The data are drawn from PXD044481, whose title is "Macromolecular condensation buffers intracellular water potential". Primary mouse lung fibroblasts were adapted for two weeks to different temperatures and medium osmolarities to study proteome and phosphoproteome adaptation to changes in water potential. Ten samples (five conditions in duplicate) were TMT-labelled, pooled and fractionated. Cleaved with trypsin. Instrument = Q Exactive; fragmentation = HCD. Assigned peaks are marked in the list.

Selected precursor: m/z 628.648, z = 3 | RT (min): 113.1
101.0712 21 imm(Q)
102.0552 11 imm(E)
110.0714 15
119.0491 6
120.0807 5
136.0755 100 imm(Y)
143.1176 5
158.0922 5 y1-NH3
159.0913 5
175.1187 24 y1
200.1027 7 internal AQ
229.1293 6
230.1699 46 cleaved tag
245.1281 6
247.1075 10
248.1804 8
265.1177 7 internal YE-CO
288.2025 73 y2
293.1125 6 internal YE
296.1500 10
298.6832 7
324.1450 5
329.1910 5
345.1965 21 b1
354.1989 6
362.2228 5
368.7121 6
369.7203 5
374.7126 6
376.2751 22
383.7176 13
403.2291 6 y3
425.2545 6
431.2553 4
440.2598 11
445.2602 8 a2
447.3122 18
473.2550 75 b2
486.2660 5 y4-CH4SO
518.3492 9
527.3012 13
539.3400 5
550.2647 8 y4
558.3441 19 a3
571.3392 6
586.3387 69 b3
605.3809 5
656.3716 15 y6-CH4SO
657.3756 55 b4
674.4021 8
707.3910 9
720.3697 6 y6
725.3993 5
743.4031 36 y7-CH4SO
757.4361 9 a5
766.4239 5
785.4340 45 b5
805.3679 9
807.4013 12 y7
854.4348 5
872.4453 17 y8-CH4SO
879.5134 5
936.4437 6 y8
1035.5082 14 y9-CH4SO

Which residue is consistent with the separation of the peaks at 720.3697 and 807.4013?
gap=87.0316; residue=serine (S); residue mass=87.0320

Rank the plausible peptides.
(+229.16)-DQLAQYESGLM(+15.99)DLR
ID confidence: confident, 99%

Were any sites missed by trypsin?
Missed cleavages: none.

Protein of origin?
Laminin subunit alpha-5 (Lama5, Q61001), residues 2374 to 2387 (shared; other genes: 1).

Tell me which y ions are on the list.
y1, y2, y3, y4, y6, y7 and y8.

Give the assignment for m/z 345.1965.
m/z 345.1965 is identified as b1, representing the first residue (D), charge 1+.